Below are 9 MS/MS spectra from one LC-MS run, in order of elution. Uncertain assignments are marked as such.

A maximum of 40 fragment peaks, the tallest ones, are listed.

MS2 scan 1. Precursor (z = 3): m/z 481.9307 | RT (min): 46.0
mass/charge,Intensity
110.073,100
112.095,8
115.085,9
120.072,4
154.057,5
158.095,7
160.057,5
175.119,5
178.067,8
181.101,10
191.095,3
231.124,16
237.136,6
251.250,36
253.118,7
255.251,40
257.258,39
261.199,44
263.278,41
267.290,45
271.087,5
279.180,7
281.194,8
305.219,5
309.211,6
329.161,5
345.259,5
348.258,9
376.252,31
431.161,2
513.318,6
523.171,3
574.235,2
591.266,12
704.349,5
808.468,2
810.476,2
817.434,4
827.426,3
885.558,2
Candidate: [+304.2071]-AHNLLC[+57.0215]QQR
Certainty: 0.99
Assignments: 110.073 -> imm. H | 376.252 -> b(1) | 591.266 -> y(4) | 348.258 -> a(1) | 158.095 -> y(1)-NH3 | 175.119 -> y(1) | 704.349 -> y(5) | 817.434 -> y(6) | 574.235 -> y(4)-NH3

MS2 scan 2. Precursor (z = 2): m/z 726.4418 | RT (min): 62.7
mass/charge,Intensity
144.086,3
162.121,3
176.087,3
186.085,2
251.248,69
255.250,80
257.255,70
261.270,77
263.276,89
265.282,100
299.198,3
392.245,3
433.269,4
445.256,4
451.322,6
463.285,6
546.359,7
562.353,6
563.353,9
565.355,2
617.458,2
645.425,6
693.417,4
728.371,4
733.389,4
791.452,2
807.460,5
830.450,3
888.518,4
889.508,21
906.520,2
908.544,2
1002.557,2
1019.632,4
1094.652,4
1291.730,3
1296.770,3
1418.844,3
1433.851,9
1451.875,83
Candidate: [+304.2071]-QLVNQNK[+304.2071]
Certainty: 0.90
Assignments: 1451.875 -> parent | 889.508 -> y(5)-NH3 | 546.359 -> b(2) | 451.322 -> y(1) | 645.425 -> b(3) | 807.460 -> y(4) | 1019.632 -> y(6) | 445.256 -> y(5)-NH3(2+) | 433.269 -> b(1) | 693.417 -> y(3) | 906.520 -> y(5) | 565.355 -> y(2)

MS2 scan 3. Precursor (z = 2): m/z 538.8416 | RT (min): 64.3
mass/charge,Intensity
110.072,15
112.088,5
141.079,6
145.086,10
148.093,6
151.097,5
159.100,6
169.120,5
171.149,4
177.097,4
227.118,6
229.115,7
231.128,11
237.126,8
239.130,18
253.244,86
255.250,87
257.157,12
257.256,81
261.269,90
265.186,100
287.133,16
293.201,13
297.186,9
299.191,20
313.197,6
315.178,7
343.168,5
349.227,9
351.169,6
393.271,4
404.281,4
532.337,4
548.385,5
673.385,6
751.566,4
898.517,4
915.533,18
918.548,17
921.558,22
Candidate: [+304.2071]-VVSAQIR
Certainty: 0.50
Lower-ranked matches: [+304.2071]-VVSAQLR, probability 0.05
These differ only by I and L, which have the same mass.
Assignments, assuming the first: 112.088 -> imm. R-NH3 | 404.281 -> b(1)

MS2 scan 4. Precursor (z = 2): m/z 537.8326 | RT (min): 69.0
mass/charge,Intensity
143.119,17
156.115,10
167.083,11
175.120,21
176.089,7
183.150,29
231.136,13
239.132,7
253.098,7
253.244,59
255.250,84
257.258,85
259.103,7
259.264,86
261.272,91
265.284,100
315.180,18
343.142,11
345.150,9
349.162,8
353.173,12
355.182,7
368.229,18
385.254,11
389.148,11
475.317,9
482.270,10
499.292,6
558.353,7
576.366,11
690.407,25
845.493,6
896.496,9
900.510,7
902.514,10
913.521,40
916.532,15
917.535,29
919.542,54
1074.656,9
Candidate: [+304.2071]-GLTNPIR
Certainty: 0.90
Assignments: 690.407 -> b(4) | 175.120 -> y(1) | 368.229 -> y(3)-NH3 | 576.366 -> b(3) | 385.254 -> y(3) | 482.270 -> y(4)-NH3 | 475.317 -> b(2) | 1074.656 -> parent | 558.353 -> b(3)-H2O | 499.292 -> y(4)

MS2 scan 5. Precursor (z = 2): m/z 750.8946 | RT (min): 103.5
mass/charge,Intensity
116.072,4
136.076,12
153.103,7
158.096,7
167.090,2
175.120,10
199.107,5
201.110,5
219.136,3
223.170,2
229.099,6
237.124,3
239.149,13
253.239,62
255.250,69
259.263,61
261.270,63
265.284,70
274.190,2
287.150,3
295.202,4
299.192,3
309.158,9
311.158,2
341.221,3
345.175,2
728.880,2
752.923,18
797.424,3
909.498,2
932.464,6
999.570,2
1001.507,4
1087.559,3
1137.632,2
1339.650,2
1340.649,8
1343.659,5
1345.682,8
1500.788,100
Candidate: [+304.2071]-YTPMFGPEVR
Certainty: 0.90
Assignments: 1500.788 -> parent | 136.076 -> imm. Y | 175.120 -> y(1) | 158.096 -> y(1)-NH3 | 932.464 -> y(8) | 1001.507 -> b(6) | 797.424 -> b(4) | 274.190 -> y(2)

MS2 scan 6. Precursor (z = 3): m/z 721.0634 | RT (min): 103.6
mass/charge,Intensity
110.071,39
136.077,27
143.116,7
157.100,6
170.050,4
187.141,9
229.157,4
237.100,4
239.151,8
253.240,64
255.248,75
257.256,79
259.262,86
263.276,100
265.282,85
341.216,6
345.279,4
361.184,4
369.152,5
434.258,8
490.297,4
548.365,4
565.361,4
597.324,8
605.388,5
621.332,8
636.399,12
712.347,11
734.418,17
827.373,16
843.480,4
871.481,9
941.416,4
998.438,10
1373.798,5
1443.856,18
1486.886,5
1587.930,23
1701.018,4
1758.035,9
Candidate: [+304.2071]-GQMLHIPTMENGPK[+304.2071]
Certainty: 0.90
Assignments: 110.071 -> imm. H | 734.418 -> b(4) | 871.481 -> b(5) | 621.332 -> b(3) | 605.388 -> y(3) | 843.480 -> a(5) | 490.297 -> b(2) | 548.365 -> y(2)
Probable second peptide in the scan: [+304.2071]-EYDDNGEGITLFRPSHLANK[+304.2071] (4+), giving 565.361 -> y(2) | 636.399 -> y(3) | 712.347 -> b(3) | 827.373 -> b(4) | 941.416 -> b(5) | 998.438 -> b(6) | 1373.798 -> y(9) | 1486.886 -> y(10) | 1587.930 -> y(11) | 1701.018 -> y(12) | 1758.035 -> y(13)

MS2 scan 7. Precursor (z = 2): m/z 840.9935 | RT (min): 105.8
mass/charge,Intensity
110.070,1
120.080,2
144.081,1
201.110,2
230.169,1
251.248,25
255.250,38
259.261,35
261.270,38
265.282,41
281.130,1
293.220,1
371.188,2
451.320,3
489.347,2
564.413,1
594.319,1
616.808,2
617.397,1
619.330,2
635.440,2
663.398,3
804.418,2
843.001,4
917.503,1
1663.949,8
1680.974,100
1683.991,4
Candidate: [+304.2071]-NAENAIEALK[+304.2071]
Certainty: 0.90
Assignments: 1680.974 -> parent | 451.320 -> y(1) | 635.440 -> y(3) | 804.418 -> b(5) | 619.330 -> b(3) | 917.503 -> b(6)

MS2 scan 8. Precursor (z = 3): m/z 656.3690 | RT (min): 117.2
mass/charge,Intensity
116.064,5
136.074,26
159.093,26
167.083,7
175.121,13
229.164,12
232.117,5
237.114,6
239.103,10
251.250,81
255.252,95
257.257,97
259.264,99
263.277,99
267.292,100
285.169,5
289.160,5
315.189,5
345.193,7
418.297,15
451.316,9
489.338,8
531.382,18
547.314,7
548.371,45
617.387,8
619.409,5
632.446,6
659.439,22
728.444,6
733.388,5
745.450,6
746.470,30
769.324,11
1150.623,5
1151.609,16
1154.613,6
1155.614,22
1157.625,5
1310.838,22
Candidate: [+304.2071]-LLQSPC[+57.0215]VDMAPK[+304.2071]
Certainty: 0.90
Assignments: 548.371 -> y(2) | 746.470 -> b(4) | 659.439 -> b(3) | 531.382 -> b(2) | 418.297 -> b(1) | 451.316 -> y(1) | 619.409 -> y(3)

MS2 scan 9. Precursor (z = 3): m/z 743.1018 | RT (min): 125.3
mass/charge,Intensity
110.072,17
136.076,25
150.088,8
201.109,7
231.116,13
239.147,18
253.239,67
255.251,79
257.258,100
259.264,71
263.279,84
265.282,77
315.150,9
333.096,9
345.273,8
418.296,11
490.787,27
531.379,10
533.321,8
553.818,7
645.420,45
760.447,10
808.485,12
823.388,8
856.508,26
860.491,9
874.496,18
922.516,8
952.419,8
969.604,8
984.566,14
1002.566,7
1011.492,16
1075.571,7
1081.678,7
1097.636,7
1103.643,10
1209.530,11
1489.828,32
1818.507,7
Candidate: [+304.2071]-DLVQNHLPALLEEK[+304.2071]
Certainty: 0.65
Lower-ranked matches: [+304.2071]-IRAVEEQIEYLQK[+304.2071], probability 0.05
Different peptides fit this precursor.
Assignments, assuming the first: 874.496 -> b(5) | 110.072 -> imm. H | 1103.643 -> y(7) | 760.447 -> b(4) | 533.321 -> b(2) | 553.818 -> b(7)-H2O(2+)

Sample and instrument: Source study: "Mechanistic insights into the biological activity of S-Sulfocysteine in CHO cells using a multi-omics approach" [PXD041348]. Sample origin: Cricetulus griseus. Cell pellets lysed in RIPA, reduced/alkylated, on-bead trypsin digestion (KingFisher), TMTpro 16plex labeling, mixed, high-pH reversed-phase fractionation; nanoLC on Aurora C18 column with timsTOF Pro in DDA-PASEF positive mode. Sample conditions: run type: fraction series; strain: CHO-K1 GS; material: cells; extract: tryptic peptides, high pH reversed-phase fraction; fraction: fraction 3. Protease used: trypsin. The instrument was timsTOF Pro.